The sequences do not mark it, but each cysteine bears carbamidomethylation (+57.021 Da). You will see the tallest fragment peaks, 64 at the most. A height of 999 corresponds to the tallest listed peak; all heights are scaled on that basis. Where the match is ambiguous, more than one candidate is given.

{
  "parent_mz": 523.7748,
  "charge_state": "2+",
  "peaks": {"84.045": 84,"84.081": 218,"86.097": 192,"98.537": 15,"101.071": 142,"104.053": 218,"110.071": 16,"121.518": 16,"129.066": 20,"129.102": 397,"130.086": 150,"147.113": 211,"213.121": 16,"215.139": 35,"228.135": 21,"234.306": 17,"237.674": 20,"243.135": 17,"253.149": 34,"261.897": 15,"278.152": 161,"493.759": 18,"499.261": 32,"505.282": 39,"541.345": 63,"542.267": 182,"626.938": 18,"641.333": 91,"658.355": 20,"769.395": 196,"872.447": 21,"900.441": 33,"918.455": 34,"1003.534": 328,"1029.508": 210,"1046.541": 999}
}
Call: (carb)-QRVDVQMK (fair)
What each peak is: 1046.541 [prec]; 129.102 [y1-H2O]; 84.081 [imm. K-NH3]; 104.053 [imm. M]; 147.113 [y1]; 769.395 [b6]; 542.267 [b4]; 278.152 [y2]; 130.086 [y1-NH3]; 101.071 [imm. Q]; 641.333 [b5]; 84.045 [imm. Q-NH3]; 505.282 [y4]; 253.149 [y4 2+]; 900.441 [b7]

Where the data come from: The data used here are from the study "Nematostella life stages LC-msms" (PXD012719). Species sampled: Nematostella vectensis. The protein sample was treated with trypsin for digestion. The mass spectrometer was Q Exactive. Fragment peaks have been charge-reduced to 1+ wherever their charge could be determined.